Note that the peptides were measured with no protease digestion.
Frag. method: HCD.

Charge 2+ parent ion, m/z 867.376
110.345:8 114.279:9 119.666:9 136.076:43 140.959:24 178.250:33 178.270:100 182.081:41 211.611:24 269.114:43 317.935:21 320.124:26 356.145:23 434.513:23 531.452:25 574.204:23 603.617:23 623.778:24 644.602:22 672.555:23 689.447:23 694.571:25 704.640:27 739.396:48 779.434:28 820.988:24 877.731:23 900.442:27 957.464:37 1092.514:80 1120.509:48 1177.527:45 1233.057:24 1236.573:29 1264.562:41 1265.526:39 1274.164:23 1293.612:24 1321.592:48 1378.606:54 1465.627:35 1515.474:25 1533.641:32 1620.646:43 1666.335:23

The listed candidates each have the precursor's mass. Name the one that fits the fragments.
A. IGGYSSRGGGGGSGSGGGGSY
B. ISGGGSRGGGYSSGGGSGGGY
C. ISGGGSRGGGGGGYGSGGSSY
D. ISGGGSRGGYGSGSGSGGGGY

It's C: ISGGGSRGGGGGGYGSGGSSY. How many b and y ions match? 4 for A, 3 for B, 13 for C and 3 for D.

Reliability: near certain
Peak labels: 136.076: Imm-Y | 182.081: y(1) | 269.114: y(2) | 356.145: y(3) | 623.778: b(16)-H2O^2+ | 900.442: b(12) | 957.464: b(13) | 1092.514: a(14) | 1120.509: b(14) | 1177.527: b(15) | 1236.573: a(16) | 1264.562: b(16) | 1321.592: b(17) | 1378.606: b(18) | 1465.627: b(19) | 1533.641: y(19) | 1620.646: y(20)